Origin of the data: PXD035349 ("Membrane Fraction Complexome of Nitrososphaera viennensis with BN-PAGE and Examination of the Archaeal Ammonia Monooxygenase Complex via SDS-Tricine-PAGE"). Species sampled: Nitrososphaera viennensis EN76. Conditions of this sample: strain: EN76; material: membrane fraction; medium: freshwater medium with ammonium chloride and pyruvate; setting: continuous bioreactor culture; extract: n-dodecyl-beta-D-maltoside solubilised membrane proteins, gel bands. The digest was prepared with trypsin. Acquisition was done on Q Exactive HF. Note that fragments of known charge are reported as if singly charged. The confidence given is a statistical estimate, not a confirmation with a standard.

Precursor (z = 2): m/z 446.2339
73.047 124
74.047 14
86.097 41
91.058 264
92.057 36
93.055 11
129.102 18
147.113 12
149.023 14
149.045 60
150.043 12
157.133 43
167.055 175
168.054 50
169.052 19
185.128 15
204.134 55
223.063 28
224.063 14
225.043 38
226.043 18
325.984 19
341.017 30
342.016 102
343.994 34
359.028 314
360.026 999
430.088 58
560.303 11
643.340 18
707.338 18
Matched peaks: 147.113 y_1 +K, 560.303 y_5, 707.338 y_6 +M[Oxidation], 185.128 b_2 +AL, 129.102 y_1-H2O, 643.340 y_6-CH4SO, 157.133 a_2, 86.097 L/I immonium
Top candidate: ALM[Oxidation]DLANK, probability 90%
Modified residues: oxidation on M3; Elemental formula: C37H66N10O13S; Calculated mass: 890.4532 Da; Share of listed intensity explained: 7%; Stretches of unproven order: A1-L2, D4-N7